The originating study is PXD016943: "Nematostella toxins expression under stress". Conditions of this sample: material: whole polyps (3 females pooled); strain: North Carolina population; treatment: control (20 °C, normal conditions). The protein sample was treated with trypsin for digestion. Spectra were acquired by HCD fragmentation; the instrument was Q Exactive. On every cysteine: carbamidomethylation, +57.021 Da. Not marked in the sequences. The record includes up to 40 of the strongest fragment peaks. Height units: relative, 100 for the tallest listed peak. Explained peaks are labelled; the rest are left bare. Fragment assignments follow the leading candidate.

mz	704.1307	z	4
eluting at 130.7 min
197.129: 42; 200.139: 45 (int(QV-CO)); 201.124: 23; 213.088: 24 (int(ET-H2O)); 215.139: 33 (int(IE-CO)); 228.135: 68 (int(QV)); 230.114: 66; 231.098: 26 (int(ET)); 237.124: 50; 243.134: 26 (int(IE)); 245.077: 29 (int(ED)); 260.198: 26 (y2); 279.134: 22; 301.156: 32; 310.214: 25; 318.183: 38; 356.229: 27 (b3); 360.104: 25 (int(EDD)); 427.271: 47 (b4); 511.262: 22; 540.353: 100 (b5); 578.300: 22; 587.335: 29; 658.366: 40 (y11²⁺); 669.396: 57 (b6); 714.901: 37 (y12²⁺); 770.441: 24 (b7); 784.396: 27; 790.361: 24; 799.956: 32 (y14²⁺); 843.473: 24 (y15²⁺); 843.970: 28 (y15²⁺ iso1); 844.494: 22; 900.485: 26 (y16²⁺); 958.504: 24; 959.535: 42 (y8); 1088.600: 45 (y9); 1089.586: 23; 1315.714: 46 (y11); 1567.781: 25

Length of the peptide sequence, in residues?
It has 25 residues.

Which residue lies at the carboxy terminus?
The residue is lysine (K).

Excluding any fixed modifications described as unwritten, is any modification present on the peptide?
Nope.

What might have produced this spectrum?
KQVAIETEDNSGLLNIEDDLDKLLK - very strong, 99%

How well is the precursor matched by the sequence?
Taking 704.1249 as the calculated m/z, the error equals +8.2 ppm.

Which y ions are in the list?
y2, y8, y9, y11, y12, y14, y15 and y16.